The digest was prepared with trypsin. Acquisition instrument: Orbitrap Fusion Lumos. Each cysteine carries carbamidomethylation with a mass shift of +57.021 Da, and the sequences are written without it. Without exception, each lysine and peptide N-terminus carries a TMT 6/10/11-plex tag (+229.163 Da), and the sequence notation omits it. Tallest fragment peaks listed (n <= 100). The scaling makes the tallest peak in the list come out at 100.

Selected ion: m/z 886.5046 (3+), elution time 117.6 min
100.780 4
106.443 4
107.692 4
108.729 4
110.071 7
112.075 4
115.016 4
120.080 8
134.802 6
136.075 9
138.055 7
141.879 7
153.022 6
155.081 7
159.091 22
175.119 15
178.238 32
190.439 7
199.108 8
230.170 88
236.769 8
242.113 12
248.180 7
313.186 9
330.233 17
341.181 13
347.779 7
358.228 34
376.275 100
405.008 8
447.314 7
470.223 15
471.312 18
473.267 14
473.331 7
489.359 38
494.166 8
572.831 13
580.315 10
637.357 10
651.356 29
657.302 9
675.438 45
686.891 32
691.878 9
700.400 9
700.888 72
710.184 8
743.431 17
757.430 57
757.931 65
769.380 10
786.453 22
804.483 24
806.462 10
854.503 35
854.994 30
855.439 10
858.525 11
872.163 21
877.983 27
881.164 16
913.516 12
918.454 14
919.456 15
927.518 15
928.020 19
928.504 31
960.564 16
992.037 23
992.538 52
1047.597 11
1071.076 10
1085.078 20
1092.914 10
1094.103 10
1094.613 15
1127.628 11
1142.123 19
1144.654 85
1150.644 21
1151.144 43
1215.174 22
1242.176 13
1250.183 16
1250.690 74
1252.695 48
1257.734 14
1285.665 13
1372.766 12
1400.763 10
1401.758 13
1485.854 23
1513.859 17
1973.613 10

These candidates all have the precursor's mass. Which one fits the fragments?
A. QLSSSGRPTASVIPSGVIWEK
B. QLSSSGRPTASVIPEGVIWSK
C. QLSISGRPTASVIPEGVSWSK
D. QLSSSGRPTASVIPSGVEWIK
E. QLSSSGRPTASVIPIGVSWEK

D; QLSSSGRPTASVIPSGVEWIK. b and y ions that find a matching peak: 20 for A, 16 for B, 5 for C, 23 for D and 16 for E.

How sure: confident, 99%
Annotation:
  376.275 y1
  230.170 cleaved tag
  1144.654 y8
  700.888 b12(2+)
  757.931 b13(2+) 13C
  757.430 b13(2+)
  992.538 b18(2+) 13C
  675.438 y3
  1151.144 y20(2+) 13C
  489.359 y2
  358.228 b1
  928.504 b7-17
  651.356 b11(2+)
  877.983 b16(2+)
  804.483 y4
  1485.854 a13
  992.037 b18(2+)
  159.091 immonium W
  1150.644 y20(2+)
  1085.078 b19(2+)
  928.020 b17(2+) 13C
  1142.123 y20-17(2+)
  471.312 b2
  1513.859 b13
  330.233 a1
  960.564 y6
  1094.613 y19(2+) 13C
  470.223 internal-PSGVE
  927.518 b17(2+)
  473.267 b7(2+)
  1257.734 y9
  572.831 y8(2+)
  1401.758 b12 13C
  341.181 internal-PSGV
  242.113 internal-PSG
  1372.766 a12
  1047.597 y7
  1127.628 y8-17
  1400.763 b12
  1094.103 y19(2+)
  691.878 b12-18(2+)
  199.108 internal-PT